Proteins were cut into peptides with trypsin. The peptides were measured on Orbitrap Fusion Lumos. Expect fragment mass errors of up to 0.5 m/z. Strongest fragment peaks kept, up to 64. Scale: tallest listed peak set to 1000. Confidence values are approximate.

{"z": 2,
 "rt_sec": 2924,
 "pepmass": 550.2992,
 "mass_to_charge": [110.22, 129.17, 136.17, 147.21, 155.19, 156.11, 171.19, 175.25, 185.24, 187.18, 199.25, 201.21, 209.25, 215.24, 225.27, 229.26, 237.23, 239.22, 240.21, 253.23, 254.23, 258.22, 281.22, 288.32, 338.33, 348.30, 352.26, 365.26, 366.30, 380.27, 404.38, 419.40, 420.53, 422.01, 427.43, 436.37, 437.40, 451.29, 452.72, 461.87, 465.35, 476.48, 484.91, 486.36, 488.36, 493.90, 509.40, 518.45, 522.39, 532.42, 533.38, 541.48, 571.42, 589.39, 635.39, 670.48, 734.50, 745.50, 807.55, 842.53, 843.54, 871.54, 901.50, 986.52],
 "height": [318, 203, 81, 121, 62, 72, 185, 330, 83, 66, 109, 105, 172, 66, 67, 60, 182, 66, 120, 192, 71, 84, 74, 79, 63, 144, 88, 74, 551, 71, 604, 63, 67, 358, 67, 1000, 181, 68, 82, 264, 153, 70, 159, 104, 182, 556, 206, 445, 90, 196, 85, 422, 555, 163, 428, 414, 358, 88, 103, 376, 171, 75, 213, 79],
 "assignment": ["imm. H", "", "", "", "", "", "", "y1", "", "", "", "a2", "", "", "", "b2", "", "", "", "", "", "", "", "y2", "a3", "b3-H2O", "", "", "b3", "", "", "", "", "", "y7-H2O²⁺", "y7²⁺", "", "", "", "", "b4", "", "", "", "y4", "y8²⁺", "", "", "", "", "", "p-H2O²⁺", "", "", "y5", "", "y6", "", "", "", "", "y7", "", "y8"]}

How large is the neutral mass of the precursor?
(m/z − 1.00728) × 2 = 1098.584 Da.

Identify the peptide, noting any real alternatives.
  IDHVM(ox)SLLR [firm]

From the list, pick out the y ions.
y1, y2, y4, y5, y6, y7 and y8.

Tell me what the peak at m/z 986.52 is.
At m/z 986.52 the ion is y8, which denotes the last 8 residues (DHVMSLLR), charge 1+.

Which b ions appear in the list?
b2, b3 and b4.

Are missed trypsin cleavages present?
Count: 0.